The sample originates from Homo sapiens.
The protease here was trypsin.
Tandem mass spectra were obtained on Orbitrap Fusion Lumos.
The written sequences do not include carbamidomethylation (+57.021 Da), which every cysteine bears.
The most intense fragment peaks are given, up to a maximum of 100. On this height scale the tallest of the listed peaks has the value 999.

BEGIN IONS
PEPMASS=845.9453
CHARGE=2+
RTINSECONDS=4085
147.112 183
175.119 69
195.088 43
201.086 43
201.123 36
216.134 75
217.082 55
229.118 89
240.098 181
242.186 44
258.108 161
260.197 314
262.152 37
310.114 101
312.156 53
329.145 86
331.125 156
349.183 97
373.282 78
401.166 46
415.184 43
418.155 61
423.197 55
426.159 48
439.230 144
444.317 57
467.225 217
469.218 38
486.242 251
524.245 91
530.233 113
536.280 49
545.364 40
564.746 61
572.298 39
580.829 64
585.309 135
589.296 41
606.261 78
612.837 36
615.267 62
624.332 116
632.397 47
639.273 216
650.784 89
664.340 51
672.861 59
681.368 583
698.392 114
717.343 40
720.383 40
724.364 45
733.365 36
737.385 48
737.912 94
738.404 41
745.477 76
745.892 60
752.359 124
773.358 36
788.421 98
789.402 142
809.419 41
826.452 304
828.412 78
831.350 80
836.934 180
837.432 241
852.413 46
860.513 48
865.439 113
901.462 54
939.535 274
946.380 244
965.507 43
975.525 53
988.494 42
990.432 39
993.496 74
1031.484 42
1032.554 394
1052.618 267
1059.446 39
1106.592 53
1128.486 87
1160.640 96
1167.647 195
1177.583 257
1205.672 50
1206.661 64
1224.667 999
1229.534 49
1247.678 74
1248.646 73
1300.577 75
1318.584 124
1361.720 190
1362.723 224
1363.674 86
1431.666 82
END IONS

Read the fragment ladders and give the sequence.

The precursor is at m/z 845.9453, its charge is 2+, and its neutral mass is 1689.876 Da.

From a start of water plus a proton (19.018), the y ions read from the C-terminal end:
y1 175.119: +156.101 = R
y2 262.152: +87.033 = S
y3 349.183: +87.031 = S
y4 486.242: +137.059 = H
y5 585.309: +99.067 = V
y6 698.392: +113.083 = L/I
y7 826.452: +128.060 = Q
y8 939.535: +113.083 = L/I
y9 1052.618: +113.083 = L/I
y10 1167.647: +115.029 = D
y11 1224.667: +57.020 = G
y12 1361.720: +137.053 = H
Beyond the last y ion, up to the whole peptide (MH+): 329.16 = unidentified residues

b series, N-terminal end first, starting from the mass of a proton (1.007):
b2 217.082: +216.075 = perhaps D + T, or E + S (order unknown)
b4 467.225: +250.143 = perhaps H + L/I (order unknown)
b5 524.245: +57.020 = G
b6 639.273: +115.028 = D
b7 752.359: +113.086 = L/I
b8 865.439: +113.080 = L/I
b9 993.496: +128.057 = Q
b10 1106.592: +113.096 = L/I

Across the two ladders, b 217.082 to the complement of y 1361.720: 113.09 = L/I

Sequence with mass gaps: <gap 216.075>LHGDLLQLVHSSR. L = Leu or Ile.

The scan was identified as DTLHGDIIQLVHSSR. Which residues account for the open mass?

DT accounts for the 216.075 gap (calc. 216.075).
Total: 1689.880 Da calculated, 1689.876 Da from the precursor.

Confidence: 99%
Peak assignments: y1 175.119, int(HG) 195.088, int(DI-CO) 201.123, b2 217.082, int(DI) 229.118, y2 262.152, int(HGD) 310.114, b3-H2O 312.156, y3 349.183, int(LHGD) 423.197, a4 439.230, b4 467.225, y4-NH3 469.218, y4 486.242, b5 524.245, y5 585.309, y11^2+ 612.837, b6 639.273, y12-NH3^2+ 672.861, y12^2+ 681.368, y6 698.392, a7 724.364, y13^2+ 737.912, b7 752.359, y7-NH3 809.419, y7 826.452, precursor-H2O^2+ 836.934, precursor-NH3^2+ 837.432, b8 865.439, y8 939.535, a9 965.507, b9 993.496, y9 1052.618, b10 1106.592, y10 1167.647, y11-H2O 1206.661, y11 1224.667, y12 1361.720, y12 13C 1362.723